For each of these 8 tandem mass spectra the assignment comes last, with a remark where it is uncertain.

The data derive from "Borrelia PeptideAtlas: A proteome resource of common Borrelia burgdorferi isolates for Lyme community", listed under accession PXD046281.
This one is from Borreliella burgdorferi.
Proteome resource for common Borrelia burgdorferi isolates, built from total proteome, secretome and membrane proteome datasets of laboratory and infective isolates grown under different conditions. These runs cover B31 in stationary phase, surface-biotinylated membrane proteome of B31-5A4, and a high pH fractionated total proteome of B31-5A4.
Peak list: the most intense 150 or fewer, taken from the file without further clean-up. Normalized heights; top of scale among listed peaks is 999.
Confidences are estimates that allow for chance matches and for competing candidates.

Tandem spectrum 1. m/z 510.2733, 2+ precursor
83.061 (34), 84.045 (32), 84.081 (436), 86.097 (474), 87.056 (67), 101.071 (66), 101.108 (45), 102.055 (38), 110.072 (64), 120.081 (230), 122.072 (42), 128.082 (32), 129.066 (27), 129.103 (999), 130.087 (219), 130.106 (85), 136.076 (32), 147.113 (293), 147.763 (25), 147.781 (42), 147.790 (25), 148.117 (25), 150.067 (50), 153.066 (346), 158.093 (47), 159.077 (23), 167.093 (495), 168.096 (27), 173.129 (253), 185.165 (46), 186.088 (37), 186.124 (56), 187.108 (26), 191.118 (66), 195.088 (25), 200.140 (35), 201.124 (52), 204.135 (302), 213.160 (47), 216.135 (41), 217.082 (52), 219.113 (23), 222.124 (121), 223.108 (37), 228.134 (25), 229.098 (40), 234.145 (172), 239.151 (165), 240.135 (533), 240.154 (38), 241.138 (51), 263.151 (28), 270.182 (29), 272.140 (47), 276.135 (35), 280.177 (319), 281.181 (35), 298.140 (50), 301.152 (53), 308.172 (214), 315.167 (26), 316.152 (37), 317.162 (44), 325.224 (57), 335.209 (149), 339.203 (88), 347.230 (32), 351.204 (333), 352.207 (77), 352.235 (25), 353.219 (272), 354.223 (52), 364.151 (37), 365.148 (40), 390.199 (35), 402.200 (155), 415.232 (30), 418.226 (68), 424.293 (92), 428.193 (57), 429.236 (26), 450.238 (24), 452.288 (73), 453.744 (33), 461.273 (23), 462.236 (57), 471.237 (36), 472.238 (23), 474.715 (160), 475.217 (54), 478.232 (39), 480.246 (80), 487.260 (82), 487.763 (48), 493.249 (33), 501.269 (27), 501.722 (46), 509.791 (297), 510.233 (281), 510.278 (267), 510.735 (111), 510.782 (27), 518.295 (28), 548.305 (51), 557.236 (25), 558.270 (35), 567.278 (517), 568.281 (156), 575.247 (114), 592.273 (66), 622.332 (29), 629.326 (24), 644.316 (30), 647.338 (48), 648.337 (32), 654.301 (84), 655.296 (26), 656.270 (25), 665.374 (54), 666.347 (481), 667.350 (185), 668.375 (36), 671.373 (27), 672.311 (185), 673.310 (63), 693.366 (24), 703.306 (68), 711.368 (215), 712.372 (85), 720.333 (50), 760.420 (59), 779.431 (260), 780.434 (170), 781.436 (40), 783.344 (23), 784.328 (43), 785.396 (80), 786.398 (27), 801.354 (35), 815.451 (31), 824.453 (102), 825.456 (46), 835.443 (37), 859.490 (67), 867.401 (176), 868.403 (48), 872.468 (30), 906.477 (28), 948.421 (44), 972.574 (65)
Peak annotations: -
Putative IDs: no confident match

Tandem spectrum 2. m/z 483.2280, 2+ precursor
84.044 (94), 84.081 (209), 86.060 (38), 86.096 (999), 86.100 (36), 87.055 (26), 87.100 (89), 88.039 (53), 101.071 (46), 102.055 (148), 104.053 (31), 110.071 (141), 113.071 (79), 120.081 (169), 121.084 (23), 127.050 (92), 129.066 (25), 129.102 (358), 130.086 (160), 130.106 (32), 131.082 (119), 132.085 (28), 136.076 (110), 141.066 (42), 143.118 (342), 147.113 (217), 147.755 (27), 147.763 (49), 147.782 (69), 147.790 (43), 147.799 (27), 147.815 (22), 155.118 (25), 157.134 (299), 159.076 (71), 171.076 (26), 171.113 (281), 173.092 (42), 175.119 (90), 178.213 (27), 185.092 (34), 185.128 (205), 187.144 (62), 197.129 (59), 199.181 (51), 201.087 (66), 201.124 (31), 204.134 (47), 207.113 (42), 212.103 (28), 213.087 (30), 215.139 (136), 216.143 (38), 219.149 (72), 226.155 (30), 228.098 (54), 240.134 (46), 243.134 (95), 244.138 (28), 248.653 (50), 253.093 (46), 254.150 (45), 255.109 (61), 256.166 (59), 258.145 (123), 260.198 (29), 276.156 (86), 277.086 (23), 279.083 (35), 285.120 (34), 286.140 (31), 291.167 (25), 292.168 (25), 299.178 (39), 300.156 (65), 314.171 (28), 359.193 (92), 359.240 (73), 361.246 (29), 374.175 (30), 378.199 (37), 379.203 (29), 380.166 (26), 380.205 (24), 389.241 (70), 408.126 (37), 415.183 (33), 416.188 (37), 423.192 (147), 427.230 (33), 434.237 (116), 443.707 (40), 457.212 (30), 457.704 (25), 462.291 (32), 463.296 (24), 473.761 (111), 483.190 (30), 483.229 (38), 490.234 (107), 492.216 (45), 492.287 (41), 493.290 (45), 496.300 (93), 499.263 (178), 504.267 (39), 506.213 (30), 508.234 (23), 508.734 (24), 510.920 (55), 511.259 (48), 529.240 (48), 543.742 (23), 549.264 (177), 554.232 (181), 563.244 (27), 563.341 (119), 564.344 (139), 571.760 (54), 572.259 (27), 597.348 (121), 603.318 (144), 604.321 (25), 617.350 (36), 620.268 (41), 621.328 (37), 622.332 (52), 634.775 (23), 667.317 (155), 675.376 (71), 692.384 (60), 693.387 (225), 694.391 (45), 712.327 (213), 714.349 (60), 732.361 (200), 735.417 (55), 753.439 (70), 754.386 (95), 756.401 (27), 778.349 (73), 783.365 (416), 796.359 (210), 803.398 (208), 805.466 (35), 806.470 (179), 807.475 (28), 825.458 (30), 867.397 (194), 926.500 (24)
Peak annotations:
147.113 y1+
276.156 y2+
159.076 b2+
359.193 b4+
129.102 y1-H2O+
130.086 y1-NH3+
258.145 y2-H2O+
141.066 b2-H2O+
254.150 b3-H2O+
131.082 a2+
483.229 precursor++
84.044 E-H2O immonium
84.081 K-NH3 immonium
86.096 L/I immonium
102.055 E immonium
87.100 L/I immonium M+1
130.106 y1-H2O+ M+1
132.085 a2+ M+1
Putative IDs:
- TGLSW[+15.9949]EEK [fairly high, 90%]
Order taken from the database: T1-G2, L3-S4, W5-E6

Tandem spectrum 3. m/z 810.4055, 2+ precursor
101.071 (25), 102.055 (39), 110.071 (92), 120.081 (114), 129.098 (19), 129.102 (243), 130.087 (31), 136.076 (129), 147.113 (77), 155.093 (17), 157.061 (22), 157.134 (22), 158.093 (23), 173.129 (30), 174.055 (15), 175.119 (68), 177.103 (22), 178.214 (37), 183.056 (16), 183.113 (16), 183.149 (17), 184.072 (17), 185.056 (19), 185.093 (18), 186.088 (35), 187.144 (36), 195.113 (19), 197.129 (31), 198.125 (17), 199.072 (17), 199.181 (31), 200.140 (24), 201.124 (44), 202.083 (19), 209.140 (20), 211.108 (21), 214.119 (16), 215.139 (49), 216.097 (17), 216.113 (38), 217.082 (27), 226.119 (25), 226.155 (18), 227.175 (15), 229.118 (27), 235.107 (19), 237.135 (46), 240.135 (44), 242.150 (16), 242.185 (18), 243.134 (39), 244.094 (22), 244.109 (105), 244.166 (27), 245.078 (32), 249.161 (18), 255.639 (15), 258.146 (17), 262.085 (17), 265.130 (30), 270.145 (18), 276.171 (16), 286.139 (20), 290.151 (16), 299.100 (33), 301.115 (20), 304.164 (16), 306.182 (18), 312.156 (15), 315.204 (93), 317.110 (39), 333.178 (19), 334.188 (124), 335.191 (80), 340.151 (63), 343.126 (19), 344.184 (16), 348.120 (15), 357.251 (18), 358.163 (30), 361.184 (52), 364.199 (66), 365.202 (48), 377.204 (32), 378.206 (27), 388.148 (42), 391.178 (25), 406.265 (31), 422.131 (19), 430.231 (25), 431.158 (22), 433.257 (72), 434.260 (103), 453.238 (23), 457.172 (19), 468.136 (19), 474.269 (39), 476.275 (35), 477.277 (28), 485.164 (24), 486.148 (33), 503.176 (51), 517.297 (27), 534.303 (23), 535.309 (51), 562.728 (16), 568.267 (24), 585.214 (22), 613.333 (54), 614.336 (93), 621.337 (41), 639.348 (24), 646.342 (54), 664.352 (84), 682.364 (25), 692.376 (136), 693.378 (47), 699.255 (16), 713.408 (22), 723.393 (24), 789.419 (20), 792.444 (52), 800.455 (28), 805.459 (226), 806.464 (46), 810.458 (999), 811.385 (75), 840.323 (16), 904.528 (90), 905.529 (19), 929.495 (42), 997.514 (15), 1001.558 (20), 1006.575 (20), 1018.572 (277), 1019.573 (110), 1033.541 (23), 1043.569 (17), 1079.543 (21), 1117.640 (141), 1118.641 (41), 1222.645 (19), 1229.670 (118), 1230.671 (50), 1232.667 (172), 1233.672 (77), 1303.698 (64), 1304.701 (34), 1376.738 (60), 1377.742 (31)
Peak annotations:
175.119 y1+
304.164 y2+
361.184 y3+
474.269 y4+
621.337 y5+
692.376 y6+
805.459 y7+
904.528 y8+
1018.572 y9+
1117.640 y10+
1232.667 y11+
1303.698 y12+
202.083 b2+
317.110 b3+
388.148 b4+
503.176 b5+
158.093 y1-NH3+
184.072 b2-H2O+
185.056 b2-NH3+
299.100 b3-H2O+
485.164 b5-H2O+
486.148 b5-NH3+
585.214 b6-NH3+
699.255 b7-NH3+
286.139 int. ADV
102.055 E immonium
120.081 F immonium
693.378 y6+ M+1
806.464 y7+ M+1
905.529 y8+ M+1
1019.573 y9+ M+1
1118.641 y10+ M+1
1233.672 y11+ M+1
1304.701 y12+ M+1
Putative IDs:
- NSN[+0.9840]ADVNVIAFIGER [fairly high, 85%]
- N[+0.9840]SNADVNVIAFIGER [very low, 10%]
The peaks do not settle the modification site.
Order taken from the database: N1-S2

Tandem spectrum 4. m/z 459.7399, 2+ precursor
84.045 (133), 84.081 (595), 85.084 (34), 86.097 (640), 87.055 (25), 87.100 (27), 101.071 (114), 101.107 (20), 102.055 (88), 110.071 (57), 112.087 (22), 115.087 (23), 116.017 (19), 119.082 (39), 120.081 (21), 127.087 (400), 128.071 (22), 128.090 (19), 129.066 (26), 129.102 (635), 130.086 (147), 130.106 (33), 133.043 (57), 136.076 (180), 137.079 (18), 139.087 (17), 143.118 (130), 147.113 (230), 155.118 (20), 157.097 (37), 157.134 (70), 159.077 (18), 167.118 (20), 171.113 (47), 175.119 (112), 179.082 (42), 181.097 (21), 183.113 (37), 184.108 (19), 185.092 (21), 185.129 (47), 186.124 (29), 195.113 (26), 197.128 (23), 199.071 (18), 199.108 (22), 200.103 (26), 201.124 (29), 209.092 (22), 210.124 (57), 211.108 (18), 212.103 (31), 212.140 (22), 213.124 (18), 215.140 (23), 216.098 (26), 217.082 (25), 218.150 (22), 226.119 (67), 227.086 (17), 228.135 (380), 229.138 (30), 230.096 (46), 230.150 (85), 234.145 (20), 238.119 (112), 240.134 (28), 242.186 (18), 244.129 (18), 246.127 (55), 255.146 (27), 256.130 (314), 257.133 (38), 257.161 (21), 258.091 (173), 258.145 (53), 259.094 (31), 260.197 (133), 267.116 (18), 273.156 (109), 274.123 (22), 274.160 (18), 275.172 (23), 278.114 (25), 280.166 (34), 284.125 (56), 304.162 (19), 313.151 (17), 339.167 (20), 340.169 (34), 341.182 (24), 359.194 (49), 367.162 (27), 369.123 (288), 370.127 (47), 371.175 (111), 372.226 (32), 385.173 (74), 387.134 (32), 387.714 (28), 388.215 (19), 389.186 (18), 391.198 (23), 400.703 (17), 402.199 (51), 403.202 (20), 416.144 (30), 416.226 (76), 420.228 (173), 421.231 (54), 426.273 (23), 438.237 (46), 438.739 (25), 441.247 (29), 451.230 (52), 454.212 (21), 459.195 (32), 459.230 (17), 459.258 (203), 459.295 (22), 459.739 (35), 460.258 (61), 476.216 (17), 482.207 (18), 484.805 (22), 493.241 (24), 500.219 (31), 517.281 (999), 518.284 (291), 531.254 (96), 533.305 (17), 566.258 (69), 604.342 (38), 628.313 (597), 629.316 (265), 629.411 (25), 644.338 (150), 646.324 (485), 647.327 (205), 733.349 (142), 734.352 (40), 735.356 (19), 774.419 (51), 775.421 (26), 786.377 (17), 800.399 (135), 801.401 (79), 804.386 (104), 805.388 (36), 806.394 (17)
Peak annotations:
147.113 y1+
260.197 y2+
420.228 y3+
517.281 y4+
646.324 y5+
774.419 y6+
387.714 y6++
129.102 y1-H2O+
130.086 y1-NH3+
242.186 y2-H2O+
628.313 y5-H2O+
369.123 int. EPC[+57.0215]-H2O
371.175 int. PC[+57.0215]L
387.134 int. EPC[+57.0215]
500.219 int. EPC[+57.0215]L
84.045 E-H2O immonium
84.081 K-NH3 immonium
86.097 L/I immonium
101.107 K immonium
102.055 E immonium
133.043 C(cam) immonium
85.084 K-NH3 immonium M+1
87.100 L/I immonium M+1
130.106 y1-H2O+ M+1
370.127 int. EPC[+57.0215]-H2O M+1
388.215 y6++ M+1
421.231 y3+ M+1
518.284 y4+ M+1
629.316 y5-H2O+ M+1
647.327 y5+ M+1
775.421 y6+ M+1
Putative IDs:
- [+42.0106]-TKEPC[+57.0215]LK as its M+1 isotope [fairly high, 90%]
Order taken from the database: none

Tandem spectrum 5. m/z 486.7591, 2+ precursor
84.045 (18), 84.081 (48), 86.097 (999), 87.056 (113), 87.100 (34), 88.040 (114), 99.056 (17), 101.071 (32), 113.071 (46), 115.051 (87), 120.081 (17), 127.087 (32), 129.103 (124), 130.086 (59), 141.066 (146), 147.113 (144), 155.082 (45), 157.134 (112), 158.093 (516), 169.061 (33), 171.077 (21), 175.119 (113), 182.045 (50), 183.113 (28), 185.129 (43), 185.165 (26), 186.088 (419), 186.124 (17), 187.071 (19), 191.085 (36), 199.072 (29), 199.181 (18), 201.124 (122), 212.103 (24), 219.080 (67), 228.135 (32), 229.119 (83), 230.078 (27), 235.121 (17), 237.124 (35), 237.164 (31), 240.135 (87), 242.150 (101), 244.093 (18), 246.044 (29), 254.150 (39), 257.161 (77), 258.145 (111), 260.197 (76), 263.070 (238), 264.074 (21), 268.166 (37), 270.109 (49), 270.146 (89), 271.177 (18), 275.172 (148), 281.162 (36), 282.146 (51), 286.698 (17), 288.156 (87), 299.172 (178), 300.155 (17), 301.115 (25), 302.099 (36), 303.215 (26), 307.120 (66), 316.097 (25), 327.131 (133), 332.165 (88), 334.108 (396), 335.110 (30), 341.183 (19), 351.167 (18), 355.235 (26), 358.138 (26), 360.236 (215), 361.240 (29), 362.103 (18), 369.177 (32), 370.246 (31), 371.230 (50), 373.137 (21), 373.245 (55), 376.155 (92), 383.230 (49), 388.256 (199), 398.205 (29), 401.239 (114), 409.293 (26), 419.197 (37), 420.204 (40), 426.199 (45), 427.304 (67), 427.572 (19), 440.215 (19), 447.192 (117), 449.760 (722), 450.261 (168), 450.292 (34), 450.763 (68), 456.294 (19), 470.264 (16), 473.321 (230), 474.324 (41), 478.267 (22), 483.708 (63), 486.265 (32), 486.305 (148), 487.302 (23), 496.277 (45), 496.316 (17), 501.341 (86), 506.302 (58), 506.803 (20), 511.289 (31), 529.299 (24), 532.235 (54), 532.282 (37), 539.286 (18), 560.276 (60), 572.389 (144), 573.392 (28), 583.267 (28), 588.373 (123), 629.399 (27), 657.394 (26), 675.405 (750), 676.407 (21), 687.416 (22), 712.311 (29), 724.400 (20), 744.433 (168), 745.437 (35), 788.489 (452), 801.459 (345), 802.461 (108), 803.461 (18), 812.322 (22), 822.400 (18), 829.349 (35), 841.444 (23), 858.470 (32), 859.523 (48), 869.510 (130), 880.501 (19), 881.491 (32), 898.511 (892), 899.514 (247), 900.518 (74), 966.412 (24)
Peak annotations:
147.113 y1+
260.197 y2+
388.256 y3+
501.341 y4+
629.399 y5+
744.433 y6+
858.470 y7+
129.103 y1-H2O+
130.086 y1-NH3+
370.246 y3-H2O+
371.230 y3-NH3+
841.444 y7-NH3+
486.265 precursor++
84.045 Q-NH3 immonium
84.081 K-NH3 immonium
86.097 L/I immonium
87.056 N immonium
88.040 D immonium
101.071 Q immonium
87.100 L/I immonium M+1
745.437 y6+ M+1
Putative IDs:
- [+42.0106]-ANDQIQIK as its M+1 isotope [fairly high, 85%]
Order taken from the database: none

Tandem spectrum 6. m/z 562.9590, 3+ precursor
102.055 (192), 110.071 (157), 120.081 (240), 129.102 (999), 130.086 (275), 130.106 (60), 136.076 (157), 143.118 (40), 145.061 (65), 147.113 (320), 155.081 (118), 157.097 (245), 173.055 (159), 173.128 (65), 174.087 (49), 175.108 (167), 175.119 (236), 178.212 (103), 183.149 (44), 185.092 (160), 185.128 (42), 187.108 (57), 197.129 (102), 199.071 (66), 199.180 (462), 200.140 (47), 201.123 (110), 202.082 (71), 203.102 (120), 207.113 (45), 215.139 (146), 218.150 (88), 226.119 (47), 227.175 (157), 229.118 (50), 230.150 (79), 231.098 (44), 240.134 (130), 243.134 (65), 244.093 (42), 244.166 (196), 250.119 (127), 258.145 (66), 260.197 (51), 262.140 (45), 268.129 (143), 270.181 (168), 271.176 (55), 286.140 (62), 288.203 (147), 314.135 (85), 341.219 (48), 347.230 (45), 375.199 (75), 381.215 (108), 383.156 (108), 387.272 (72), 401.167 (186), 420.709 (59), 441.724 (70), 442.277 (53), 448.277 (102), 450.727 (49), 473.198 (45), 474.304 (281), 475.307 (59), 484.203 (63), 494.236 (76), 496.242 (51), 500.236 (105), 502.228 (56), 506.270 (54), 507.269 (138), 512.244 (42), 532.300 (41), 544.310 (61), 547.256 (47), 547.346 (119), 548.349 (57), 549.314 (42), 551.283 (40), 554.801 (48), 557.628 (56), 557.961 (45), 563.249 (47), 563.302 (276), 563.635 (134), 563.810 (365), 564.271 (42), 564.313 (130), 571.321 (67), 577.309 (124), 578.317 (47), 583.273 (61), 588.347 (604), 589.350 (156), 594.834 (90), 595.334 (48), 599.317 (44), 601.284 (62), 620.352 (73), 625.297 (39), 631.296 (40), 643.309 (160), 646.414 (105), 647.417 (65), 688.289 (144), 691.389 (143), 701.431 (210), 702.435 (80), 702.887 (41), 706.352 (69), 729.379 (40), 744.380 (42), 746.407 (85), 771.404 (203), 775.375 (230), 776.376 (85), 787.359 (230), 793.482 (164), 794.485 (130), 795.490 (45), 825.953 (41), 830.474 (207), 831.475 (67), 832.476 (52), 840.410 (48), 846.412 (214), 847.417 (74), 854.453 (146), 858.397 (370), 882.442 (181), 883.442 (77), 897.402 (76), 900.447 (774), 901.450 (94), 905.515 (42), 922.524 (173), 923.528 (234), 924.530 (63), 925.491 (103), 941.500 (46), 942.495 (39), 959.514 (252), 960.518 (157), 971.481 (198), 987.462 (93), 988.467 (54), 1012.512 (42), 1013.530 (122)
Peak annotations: -
Putative IDs: unassigned

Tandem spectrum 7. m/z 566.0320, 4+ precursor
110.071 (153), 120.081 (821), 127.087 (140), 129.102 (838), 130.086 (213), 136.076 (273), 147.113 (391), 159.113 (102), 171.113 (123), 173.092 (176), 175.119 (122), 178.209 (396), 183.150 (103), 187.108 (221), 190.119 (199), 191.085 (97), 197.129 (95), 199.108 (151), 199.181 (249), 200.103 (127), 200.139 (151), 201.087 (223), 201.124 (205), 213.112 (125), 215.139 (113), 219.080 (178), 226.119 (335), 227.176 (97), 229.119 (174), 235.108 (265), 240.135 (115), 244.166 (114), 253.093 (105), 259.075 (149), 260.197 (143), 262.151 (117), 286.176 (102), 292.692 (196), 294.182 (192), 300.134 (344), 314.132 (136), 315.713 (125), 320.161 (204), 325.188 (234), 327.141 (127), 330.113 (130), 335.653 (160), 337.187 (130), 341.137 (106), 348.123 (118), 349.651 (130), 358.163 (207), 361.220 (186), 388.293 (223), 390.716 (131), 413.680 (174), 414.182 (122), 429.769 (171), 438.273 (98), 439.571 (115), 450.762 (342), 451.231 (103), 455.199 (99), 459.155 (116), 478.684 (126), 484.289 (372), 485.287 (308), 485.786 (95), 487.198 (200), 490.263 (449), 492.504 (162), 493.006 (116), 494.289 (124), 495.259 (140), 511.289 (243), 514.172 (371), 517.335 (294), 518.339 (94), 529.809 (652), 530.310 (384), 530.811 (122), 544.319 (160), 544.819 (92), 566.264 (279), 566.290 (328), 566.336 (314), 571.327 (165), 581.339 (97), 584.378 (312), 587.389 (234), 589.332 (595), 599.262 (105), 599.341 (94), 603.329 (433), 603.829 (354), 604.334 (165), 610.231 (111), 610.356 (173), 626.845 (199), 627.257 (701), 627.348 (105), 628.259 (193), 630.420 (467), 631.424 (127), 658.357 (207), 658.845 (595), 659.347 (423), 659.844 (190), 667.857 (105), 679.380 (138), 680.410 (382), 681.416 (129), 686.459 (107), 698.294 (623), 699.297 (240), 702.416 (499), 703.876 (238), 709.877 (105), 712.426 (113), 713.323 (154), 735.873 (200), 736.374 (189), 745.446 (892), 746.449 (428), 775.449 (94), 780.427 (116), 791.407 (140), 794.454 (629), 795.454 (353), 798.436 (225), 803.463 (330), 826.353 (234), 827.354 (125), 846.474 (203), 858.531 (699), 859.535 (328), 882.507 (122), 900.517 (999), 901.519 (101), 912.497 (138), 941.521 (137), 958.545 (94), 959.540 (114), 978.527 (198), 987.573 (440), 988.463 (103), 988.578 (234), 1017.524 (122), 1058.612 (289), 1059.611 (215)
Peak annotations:
147.113 y1+
260.197 y2+
388.293 y3+
517.335 y4+
630.420 y5+
315.713 y5++
745.446 y6+
858.531 y7+
429.769 y7++
987.573 y8+
494.289 y8++
1058.612 y9+
529.809 y9++
603.329 y10++
173.092 b3++
129.102 y1-H2O+
130.086 y1-NH3+
571.327 y10-CH4SO++
658.357 y11-H2O++
658.845 y11-NH3++
330.113 int. M[+15.9949]AE-H2O
348.123 int. M[+15.9949]AE
358.163 int. EID
110.071 H immonium
518.339 y4+ M+1
530.310 y9++ M+1
530.811 y9++ M+2
603.829 y10++ M+1
604.334 y10++ M+2
631.424 y5+ M+1
659.347 y11-NH3++ M+1
659.844 y11-NH3++ M+2
746.449 y6+ M+1
859.535 y7+ M+1
988.578 y8+ M+1
1059.611 y9+ M+1
Putative IDs:
- TKN[+0.9840]M[+15.9949]HDLAQM[+15.9949]AEIDLEKIK [medium, 80%]
- TKNM[+15.9949]HDLAQ[+0.9840]M[+15.9949]AEIDLEKIK [very low, 10%]
- TKNM[+15.9949]HDLAQM[+15.9949]AEIDLEKIK as its M+1 isotope [very low, 5%]

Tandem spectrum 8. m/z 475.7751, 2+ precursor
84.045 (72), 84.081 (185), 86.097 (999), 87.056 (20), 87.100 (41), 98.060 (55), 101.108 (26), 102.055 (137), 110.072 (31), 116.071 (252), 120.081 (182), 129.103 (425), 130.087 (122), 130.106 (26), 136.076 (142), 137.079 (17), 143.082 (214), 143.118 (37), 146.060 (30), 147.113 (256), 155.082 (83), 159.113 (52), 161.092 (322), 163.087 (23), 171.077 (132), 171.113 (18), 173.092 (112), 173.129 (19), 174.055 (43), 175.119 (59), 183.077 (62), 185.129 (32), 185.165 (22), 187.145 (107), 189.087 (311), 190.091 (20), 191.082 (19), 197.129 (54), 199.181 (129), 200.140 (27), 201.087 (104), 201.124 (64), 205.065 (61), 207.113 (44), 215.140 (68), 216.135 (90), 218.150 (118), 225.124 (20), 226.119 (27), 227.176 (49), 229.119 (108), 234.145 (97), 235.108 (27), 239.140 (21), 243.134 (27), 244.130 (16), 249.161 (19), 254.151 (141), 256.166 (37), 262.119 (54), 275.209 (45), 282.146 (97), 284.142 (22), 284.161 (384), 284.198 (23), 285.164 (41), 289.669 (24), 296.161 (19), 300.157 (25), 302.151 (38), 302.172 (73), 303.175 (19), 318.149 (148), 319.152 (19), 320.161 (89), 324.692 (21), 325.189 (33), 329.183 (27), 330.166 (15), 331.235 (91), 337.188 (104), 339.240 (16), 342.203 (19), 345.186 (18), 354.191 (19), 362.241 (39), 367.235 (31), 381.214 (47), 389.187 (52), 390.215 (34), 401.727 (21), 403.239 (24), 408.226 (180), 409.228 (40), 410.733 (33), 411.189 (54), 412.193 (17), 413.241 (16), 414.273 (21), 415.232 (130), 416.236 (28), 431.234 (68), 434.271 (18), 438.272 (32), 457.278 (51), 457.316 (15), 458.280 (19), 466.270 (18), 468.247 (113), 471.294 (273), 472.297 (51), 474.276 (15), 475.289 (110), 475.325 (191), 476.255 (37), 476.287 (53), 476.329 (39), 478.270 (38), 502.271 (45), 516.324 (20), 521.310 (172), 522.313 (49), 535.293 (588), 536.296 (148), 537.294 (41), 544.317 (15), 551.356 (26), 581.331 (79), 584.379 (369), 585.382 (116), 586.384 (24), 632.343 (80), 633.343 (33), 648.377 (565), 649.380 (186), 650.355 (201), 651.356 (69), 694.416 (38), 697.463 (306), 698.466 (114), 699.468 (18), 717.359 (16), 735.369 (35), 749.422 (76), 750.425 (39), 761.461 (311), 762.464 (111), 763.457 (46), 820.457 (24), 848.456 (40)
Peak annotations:
147.113 y1+
218.150 y2+
331.235 y3+
478.270 y4+
535.293 y5+
648.377 y6+
324.692 y6++
761.461 y7+
189.087 b2+
302.172 b3+
129.103 y1-H2O+
130.087 y1-NH3+
200.140 y2-H2O+
201.124 y2-NH3+
414.273 y4-CH4SO+
471.294 y5-CH4SO+
584.379 y6-CH4SO+
697.463 y7-CH4SO+
171.077 b2-H2O+
284.161 b3-H2O+
161.092 a2+
466.270 precursor-H2O++
284.198 int. LLG
318.149 int. LGM[+15.9949]
389.187 int. GM[+15.9949]IA
431.234 int. LLGM[+15.9949]
84.081 K-NH3 immonium
86.097 L/I immonium
101.108 K immonium
87.100 L/I immonium M+1
130.106 y1-H2O+ M+1
190.091 b2+ M+1
285.164 b3-H2O+ M+1
303.175 b3+ M+1
319.152 int. LGM[+15.9949] M+1
325.189 y6++ M+1
472.297 y5-CH4SO+ M+1
536.296 y5+ M+1
537.294 y5+ M+2
585.382 y6-CH4SO+ M+1
586.384 y6-CH4SO+ M+2
649.380 y6+ M+1
698.466 y7-CH4SO+ M+1
699.468 y7-CH4SO+ M+2
762.464 y7+ M+1
763.457 y7+ M+2
Putative IDs:
- STLLGM[+15.9949]IAK as its M+1 isotope [high, 99%]
Order taken from the database: S1-T2